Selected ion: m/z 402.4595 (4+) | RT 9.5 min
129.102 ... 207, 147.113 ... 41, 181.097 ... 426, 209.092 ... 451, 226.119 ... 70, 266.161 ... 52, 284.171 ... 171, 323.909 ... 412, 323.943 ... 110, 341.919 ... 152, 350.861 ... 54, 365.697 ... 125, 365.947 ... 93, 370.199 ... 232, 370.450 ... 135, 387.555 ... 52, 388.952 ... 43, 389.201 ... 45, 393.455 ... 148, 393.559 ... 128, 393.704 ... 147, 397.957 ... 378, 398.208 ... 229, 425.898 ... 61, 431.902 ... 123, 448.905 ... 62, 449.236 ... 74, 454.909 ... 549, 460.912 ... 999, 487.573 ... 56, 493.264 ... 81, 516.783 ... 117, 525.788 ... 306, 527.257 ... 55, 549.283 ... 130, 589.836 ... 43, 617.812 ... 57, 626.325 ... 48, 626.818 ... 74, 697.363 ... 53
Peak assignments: 147.11 [y1], 284.17 [y2], 527.26 [y4], 626.33 [y5], 697.36 [y6], 525.79 [y9²⁺], 350.86 [y9³⁺], 589.84 [y10²⁺], 393.56 [y10³⁺], 431.90 [y11³⁺], 460.91 [y12³⁺], 493.26 [y13³⁺], 370.20 [y13⁴⁺], 487.57 [b13³⁺], 129.10 [y1-H2O], 266.16 [y2-H2O], 516.78 [y9-H2O²⁺], 209.09 [b2-H2O], 397.96 [precursor-H2O⁴⁺], 398.21 [precursor-NH3⁴⁺], 226.12 [internal PQ], 370.45 [y13⁴⁺+i]
Putative peptide: EPSDKPQKAVQDHK 0.99
PTMs: none
Error: -1.4 ppm
Measured neutral mass: 1605.809 Da
Residues whose order the peaks leave open: P6-K8, Q11-D12

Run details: Sample conditions: run type: standard. Fragmentation by HCD. No biological sample was used; the peptides were synthesised.